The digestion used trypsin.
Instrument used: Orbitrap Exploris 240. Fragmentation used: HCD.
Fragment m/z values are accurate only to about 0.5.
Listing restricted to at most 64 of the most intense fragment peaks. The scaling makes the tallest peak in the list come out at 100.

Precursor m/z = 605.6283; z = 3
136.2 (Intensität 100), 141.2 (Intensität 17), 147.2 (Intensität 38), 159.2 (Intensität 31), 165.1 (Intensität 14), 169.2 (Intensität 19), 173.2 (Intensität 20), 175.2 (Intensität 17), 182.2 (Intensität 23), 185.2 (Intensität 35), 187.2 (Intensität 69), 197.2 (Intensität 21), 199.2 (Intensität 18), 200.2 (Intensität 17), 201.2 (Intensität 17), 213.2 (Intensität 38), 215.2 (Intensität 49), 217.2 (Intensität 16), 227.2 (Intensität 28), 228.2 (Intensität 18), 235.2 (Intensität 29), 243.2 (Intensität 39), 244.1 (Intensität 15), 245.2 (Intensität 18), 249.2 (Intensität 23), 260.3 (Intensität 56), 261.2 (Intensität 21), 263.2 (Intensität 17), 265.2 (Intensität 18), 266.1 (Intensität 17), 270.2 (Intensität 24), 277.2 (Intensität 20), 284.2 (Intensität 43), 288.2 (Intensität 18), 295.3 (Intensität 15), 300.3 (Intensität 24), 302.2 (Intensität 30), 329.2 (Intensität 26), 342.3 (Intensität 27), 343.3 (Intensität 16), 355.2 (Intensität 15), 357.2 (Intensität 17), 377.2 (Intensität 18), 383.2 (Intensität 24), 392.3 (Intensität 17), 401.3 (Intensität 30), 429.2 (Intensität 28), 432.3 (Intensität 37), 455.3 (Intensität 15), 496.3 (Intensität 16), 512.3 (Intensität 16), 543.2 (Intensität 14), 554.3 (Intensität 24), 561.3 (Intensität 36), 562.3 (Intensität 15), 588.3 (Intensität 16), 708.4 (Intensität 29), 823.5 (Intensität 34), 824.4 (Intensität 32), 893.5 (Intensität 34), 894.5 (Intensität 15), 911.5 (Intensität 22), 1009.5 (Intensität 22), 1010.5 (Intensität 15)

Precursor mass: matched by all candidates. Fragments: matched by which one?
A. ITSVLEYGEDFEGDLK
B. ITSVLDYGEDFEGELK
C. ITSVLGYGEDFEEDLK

Answer: A
b and y ions matched to peaks: 10 for A, 7 for B and 6 for C.

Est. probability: 99%
Fragment ions:
- y1, 147.2
- y2, 260.3
- y4, 432.3
- y5, 561.3
- y6, 708.4
- y7, 823.5
- y9, 1009.5
- b2, 215.2
- b3, 302.2
- b4, 401.3
- b10²⁺, 554.3
- y2-NH3, 243.2
- y3-H2O, 357.2
- b2-H2O, 197.2
- b3-H2O, 284.2
- b4-H2O, 383.2
- a2, 187.2
- b5-H2O or y9-H2O²⁺, 496.3
- Imm-Y, 136.2
- y5 isotope, 562.3
- y9 isotope, 1010.5